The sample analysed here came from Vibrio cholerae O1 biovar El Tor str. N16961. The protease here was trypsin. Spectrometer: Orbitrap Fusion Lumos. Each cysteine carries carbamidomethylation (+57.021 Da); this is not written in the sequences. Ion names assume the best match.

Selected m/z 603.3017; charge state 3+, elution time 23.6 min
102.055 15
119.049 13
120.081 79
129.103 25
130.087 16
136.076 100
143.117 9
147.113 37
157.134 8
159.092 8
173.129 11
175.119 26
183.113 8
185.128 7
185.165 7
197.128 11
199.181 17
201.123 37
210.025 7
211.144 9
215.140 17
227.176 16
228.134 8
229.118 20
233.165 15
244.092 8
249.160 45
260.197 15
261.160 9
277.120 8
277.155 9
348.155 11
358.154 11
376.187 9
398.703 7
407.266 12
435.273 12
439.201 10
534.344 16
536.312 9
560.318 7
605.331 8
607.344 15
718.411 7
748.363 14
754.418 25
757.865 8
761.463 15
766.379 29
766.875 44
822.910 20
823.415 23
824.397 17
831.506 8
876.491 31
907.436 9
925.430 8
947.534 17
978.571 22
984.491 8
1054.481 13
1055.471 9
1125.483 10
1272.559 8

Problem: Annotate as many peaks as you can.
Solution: 147.113 y1, 260.197 y2, 407.266 y3, 536.312 y4, 607.344 y5, 754.418 y6, 984.491 y8, 766.379 y12++, 822.910 y13++, 277.155 b2, 824.397 b6, 925.430 b7, 1054.481 b8, 129.103 y1-H2O, 130.087 y1-NH3, 757.865 y12-NH3++, 907.436 b7-H2O, 249.160 a2, 201.123 ID-CO internal, 229.118 ID internal, 233.165 FL-CO internal, 261.160 FL internal, 277.120 FE internal, 348.155 EFA internal, 102.055 immonium E, 120.081 immonium F, 136.076 immonium Y, 766.875 y12++ isotope, 823.415 y13++ isotope

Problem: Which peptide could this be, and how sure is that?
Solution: {"YIDRFETEFAEFLK": "99%"}

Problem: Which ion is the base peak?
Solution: mz=136.076; ion=immonium Y; description=the immonium ion of tyrosine

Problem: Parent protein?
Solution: GDP-perosamine synthase (rfbE, Q06953), residues 32 to 45.